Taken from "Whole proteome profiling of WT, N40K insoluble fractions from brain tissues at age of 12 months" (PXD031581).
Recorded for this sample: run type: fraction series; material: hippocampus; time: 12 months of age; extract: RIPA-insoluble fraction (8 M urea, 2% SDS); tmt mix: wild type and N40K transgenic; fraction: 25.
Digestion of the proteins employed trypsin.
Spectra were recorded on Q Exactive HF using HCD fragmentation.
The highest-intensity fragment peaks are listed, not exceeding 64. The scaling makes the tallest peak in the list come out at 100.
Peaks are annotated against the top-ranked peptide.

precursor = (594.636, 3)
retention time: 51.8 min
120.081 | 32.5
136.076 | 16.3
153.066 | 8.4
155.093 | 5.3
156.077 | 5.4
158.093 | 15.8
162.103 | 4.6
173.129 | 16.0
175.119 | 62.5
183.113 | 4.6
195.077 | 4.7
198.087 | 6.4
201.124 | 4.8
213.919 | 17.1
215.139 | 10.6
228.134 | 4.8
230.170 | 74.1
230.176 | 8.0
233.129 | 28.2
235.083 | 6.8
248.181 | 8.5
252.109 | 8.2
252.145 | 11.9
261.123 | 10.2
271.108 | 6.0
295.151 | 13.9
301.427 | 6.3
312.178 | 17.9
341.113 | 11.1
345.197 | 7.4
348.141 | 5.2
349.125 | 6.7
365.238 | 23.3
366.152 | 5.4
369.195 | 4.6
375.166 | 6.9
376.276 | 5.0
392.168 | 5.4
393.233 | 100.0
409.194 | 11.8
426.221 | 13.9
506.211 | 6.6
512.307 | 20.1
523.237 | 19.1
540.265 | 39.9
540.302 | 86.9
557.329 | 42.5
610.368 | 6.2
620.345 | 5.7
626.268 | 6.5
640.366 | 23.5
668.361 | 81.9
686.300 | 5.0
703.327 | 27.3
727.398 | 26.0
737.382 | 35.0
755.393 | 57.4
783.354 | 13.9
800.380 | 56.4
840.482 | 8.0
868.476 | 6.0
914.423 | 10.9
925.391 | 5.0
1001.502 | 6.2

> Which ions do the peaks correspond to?
y1 +R 175.119
y2 +H 312.178
y3 +N 426.221
y4 +N 540.265
y5 +Y 703.327
y6 +P 800.380
y7 +N 914.423
b1 +[TMT6plex]-Y 393.233
b2 +F 540.302
b3 +Q 668.361
b4 +S 755.393
b5 +L 868.476
y1-NH3 158.093
y2-NH3 295.151
y3-NH3 409.194
y4-NH3 523.237
y5-NH3 686.300
y6-NH3 783.354
b4-H2O 737.382
a1 365.238
a2 512.307
a3 640.366
a4 727.398
a5 840.482
SL-CO internal 173.129
SL-H2O internal 183.113
SL internal 201.124
LN internal 228.134
PY-CO internal 233.129
NH internal 252.109
PY internal 261.123
NNH internal 366.152
NPY internal 375.166
PYNNH internal 626.268
imm(F) 120.081
imm(Y) 136.076
whole tag 230.170

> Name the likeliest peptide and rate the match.
[TMT6plex]-YFQSLNPYNNHR
Assignment confidence: secure

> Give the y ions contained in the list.
y1, y2, y3, y4, y5, y6 and y7.

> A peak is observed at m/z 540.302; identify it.
m/z 540.302, ion b2, the first 2 residues (YF), charge 1+.

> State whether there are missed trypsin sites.
Zero.

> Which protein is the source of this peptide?
Metabotropic glutamate receptor 3 (Grm3, Q9QYS2), residues 336 to 347.